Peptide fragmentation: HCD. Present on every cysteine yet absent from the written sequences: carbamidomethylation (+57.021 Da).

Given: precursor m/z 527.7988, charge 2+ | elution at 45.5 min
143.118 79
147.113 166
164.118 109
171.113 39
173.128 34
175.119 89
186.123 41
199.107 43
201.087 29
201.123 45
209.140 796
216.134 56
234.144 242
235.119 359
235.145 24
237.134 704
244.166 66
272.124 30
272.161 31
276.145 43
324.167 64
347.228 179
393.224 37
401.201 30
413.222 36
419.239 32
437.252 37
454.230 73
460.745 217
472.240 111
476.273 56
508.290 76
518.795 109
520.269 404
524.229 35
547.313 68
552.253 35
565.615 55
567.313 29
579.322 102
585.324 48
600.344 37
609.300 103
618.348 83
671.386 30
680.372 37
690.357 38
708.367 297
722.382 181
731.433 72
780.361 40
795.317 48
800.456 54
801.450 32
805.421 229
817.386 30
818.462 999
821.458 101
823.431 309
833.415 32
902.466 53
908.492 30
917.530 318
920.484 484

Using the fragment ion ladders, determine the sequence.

Precursor m/z 527.7988, charge 2+, neutral mass 1053.583 Da.

With water plus a proton (19.018) as the starting point, the y ladder from the C-terminus reads:
y1 147.113: +128.095 = K
y2 234.144: +87.031 = S
y3 347.228: +113.084 = L/I
y4 476.273: +129.045 = E
y5 547.313: +71.040 = A
y6 618.348: +71.035 = A
y7 731.433: +113.085 = L/I
y8 818.462: +87.029 = S
y9 917.530: +99.068 = V
Mass difference, last y ion to MH+: 137.06 = H

From a start of one proton (1.007), the b ions read from the N-terminal end:
b2 237.134: +236.127 = perhaps H + V (order unknown)
b3 324.167: +87.033 = S
b4 437.252: +113.085 = L/I
b5 508.290: +71.038 = A
b6 579.322: +71.032 = A
b7 708.367: +129.045 = E
b8 821.458: +113.091 = L/I
b9 908.492: +87.034 = S
Delta mass, final b ion to full peptide (MH+ minus water): 128.09 = K

The matching sequence is HVSLAAELSK, which has a calculated mass of 1053.582 Da. The ladders do not distinguish L from I.

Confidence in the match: 0.99
Marked peaks:
147.113: y1 +K
234.144: y2 +S
347.228: y3 +L
476.273: y4 +E
547.313: y5 +A
618.348: y6 +A
731.433: y7 +L
818.462: y8 +S
917.530: y9 +V
237.134: b2 +HV
324.167: b3 +S
437.252: b4 +L
508.290: b5 +A
579.322: b6 +A
708.367: b7 +E
821.458: b8 +L
908.492: b9 +S
216.134: y2-H2O
600.344: y6-H2O
800.456: y8-H2O
801.450: y8-NH3
419.239: b4-H2O
690.357: b7-H2O
209.140: a2
680.372: a7
518.795: parent-H2O^2+
173.128: internal SL-CO
201.087: internal AE
201.123: internal SL
272.124: internal AAE
272.161: internal SLA
401.201: internal AELS